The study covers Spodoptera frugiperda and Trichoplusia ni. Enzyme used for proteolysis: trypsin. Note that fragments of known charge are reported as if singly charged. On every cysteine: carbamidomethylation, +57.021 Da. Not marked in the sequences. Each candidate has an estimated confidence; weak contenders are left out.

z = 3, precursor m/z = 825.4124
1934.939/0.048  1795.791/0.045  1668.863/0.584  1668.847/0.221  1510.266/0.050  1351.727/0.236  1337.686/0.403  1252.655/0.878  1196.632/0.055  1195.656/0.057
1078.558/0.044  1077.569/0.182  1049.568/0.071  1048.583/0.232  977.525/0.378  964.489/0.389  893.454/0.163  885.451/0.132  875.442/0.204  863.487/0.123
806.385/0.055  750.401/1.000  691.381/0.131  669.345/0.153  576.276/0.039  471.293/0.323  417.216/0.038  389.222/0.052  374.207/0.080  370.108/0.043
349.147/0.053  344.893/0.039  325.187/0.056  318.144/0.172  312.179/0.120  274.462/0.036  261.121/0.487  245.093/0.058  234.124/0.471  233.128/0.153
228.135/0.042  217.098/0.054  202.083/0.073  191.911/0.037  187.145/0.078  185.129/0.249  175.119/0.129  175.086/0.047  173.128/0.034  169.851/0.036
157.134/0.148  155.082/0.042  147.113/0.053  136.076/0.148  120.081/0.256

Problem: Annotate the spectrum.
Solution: 175.119: y1 | 312.179: y2 | 750.401: y6 | 863.487: y7 | 977.525: y8 | 1252.655: y11 | 1351.727: y12 | 1668.863: y15 | 885.451: y16^2 | 349.147: b3 | 576.276: b5 | 245.093: b2-17 | 234.124: a2 | 155.082: internal PG | 202.083: internal SN | 228.135: internal NL | 318.144: internal PGY | 325.187: internal NLP | 417.216: internal PGYV | 120.081: Imm-F | 136.076: Imm-Y

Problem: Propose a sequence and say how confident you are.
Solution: NFSNLETPGYVGFANLPNQVHR
Estimated probability: 0.99

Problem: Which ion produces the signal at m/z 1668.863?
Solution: The peak at m/z 1668.863 is assigned to y15, which represents the last 15 residues (PGYVGFANLPNQVHR), charge 1+.